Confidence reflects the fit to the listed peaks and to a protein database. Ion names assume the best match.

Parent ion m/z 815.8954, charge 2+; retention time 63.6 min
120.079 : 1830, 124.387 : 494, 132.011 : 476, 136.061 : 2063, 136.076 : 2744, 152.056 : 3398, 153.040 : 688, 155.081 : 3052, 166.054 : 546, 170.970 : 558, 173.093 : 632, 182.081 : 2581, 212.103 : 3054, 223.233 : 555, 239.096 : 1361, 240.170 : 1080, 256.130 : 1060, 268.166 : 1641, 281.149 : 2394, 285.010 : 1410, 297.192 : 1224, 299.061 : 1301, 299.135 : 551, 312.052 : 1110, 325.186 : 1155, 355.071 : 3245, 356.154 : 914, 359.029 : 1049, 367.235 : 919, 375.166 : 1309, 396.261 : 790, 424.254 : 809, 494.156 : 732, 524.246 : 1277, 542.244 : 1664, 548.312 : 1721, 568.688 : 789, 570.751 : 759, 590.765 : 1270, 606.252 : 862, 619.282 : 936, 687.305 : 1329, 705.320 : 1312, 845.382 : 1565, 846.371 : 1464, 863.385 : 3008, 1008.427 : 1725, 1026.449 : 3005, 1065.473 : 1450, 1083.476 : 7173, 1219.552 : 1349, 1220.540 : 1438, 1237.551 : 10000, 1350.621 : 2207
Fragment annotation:
  136.076 immonium Y
  155.081 GP internal
  182.081 y1
  212.103 PN internal
  268.166 PGL internal
  281.149 y2
  299.135 PNS internal
  325.186 GPGL internal
  356.154 PNSG internal
  367.235 PGLV internal
  375.166 b3
  548.312 y5
  606.252 b6
  687.305 b7-18
  705.320 b7
  845.382 b9-18
  846.371 b9-17
  863.385 b9
  1026.449 b10
  1065.473 b11-18
  1083.476 b11
  1219.552 b13-18
  1237.551 b13
  1350.621 b14
Best candidate: YPNSGSVSAYGPGLVY 0.90; alternatively PYNSGSVSAYGPGLVY 0.10
Mods: none; Chemical formula: C75H107N17O24; Calculated monoisotopic mass: 1629.7675 Da; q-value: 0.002; Protein match: Filamin-B (FLNB, O75369); Order taken from the database: Y1-N3, S4-S6, S8-A9, P12-G13

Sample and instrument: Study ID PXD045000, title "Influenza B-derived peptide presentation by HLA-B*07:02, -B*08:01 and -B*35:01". Sample species: Homo sapiens. Recorded for this sample: strain: C1R.B*35:01; material: B-lymphoblastoid cells; genotype: transfected with HLA-B*35:01; treatment: uninfected; extract: HLA class I peptides immunopurified with W6/32 antibody; fraction: pool 1. No enzymatic digestion preceded the measurement of these peptides. For these measurements the instrument was Q Exactive.